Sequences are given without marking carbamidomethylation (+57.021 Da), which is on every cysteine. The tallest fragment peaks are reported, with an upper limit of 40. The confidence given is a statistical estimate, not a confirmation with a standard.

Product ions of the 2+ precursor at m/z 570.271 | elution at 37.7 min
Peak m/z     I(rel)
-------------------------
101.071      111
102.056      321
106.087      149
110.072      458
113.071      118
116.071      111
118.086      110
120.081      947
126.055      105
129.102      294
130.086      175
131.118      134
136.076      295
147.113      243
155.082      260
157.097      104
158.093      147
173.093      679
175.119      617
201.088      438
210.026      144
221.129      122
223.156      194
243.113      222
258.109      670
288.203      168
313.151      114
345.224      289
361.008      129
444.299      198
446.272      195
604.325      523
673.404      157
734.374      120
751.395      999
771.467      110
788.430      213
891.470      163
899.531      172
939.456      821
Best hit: AEGMFCVGLR [99%]
Modified residues: only the fixed ones | Chemical formula: C48H78N14O14S2 | Intensity explained: 64% | Source protein: Cilia- and flagella-associated protein 65 (CFAP65, Q6ZU64) | Residues: 227-236 | Organism: Homo sapiens | Stretches of unproven order: A1-E2
Peak labels: imm(E) 102.056, imm(F) 120.081, VG-CO internal 129.102, VG internal 157.097, y1-NH3 158.093, a2 173.093, y1 175.119, b2 201.088, b3 258.109, y2 288.203, y3 345.224, y4 444.299, y5 604.325, y6-NH3 734.374, y6 751.395, y8 939.456

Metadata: The biological source of the sample is Homo sapiens. Recorded for this sample: material: ejaculated spermatozoa. The enzyme used for digestion was trypsin. Fragmentation type: HCD.